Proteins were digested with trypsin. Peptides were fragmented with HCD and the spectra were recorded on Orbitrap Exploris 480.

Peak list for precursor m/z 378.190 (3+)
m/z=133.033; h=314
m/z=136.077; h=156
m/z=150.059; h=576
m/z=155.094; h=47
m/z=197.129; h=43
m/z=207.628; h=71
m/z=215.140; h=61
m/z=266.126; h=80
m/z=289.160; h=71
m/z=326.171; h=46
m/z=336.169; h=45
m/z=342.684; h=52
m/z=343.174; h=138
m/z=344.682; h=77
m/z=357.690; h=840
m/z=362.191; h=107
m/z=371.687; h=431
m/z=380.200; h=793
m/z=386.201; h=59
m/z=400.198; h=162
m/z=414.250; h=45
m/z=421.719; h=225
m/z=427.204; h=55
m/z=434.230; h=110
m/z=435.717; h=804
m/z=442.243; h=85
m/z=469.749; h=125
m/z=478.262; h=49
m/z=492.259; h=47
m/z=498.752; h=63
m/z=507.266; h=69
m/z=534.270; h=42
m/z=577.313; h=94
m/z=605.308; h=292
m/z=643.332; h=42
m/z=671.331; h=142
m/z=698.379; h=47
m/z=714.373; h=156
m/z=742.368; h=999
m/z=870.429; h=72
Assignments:
- y1, 150.059
- b3, 343.174
- b4, 442.243
- b5, 605.308
- b6, 742.368
- b6++, 371.687
- b7, 870.429
- b7++, 435.717
- b8++, 492.259
- b7-NH3++, 427.204
- a4, 414.250
- a5, 577.313
- a6, 714.373
- internal HQ, 266.126
- internal VYH, 400.198
- internal DRVY, 534.270
- Imm-Y, 136.077
Putative peptide: ADRVYHQLM 99%
Modified residues: none | Formula: C49H77N15O14S | Theoretical neutral mass: 1131.5495 Da | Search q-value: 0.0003 | Termini: one end was not made by the enzyme